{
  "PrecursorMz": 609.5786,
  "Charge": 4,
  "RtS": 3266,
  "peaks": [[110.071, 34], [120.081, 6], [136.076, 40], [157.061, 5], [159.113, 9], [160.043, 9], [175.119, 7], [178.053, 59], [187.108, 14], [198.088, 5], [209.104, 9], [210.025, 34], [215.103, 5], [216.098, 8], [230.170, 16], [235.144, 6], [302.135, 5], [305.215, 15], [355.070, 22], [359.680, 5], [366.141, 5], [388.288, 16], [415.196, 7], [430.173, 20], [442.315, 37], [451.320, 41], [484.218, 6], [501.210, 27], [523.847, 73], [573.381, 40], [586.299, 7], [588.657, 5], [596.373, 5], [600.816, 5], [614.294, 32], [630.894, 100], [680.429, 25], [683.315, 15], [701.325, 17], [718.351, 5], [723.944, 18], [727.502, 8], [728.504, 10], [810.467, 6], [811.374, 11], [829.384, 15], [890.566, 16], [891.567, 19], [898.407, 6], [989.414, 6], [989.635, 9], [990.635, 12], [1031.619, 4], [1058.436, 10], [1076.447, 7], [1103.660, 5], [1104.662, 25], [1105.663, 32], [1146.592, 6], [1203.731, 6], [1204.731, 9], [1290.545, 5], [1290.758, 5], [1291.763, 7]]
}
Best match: YEHALSQC(+57.02)SVDVYK(+304.21)K(+304.21)
Match confidence: confident
Elemental formula: C96[13C]14H173N23[15N]4O32S
Share of listed intensity explained: 63%
Bond coverage: 12 of 14
From protein: Dynactin subunit 1 (Dctn1, O08788)
Observed mass: 2434.285 Da
Order not shown by the fragments: Y1-H3
Peak assignments: 110.07: imm(H); 136.08: imm(Y); 159.11: int(SV-CO); 187.11: int(SV); 198.09: int(SQ-H2O); 209.10: int(HA); 215.10: int(VD); 216.10: int(SQ); 302.14: int(SVD); 305.22: intact tag; 415.20: b7^2+; 430.17: b3; 442.32: y2^2+; 451.32: y1; 501.21: b4; 523.85: y3^2+; 573.38: y4^2+; 586.30: a5; 596.37: int(YK(+304.21)); 614.29: b5; 630.89: y5^2+; 680.43: y6^2+; 683.32: b6-H2O; 701.33: b6; 723.94: y7^2+; 810.47: int(DVYK(+304.21)); 811.37: b7-H2O; 829.38: b7; 989.41: b8; 1058.44: b9-H2O; 1076.45: b9; 1290.55: b11

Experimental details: The study's record names Acyrthosiphon pisum and Mus musculus. Carbonate membrane enrichment, NEM blocking of free cysteines, Lys-C/trypsin digestion, TMTpro labelling, SDC acid precipitation, DTT de-palmitoylation and iodoacetamide alkylation, high-pH RP fractionation into 20 fractions; nanoLC C18, Orbitrap Exploris 480, HCD. Sample conditions: material: tissue membrane protein fraction (pooled TMT mix of six tissues); tmt channels: kidney, heart, brain, liver, brown adipose tissue, white adipose tissue (2 replicates each), tissue mixture; extract: SDC-ACE enriched de-palmitoylated peptides; method: TMTpro labelling, high pH RP fractionation, Orbitrap Exploris 480, HCD; fraction: high pH fraction 04. Proteins were digested with trypsin. Acquired with HCD fragmentation.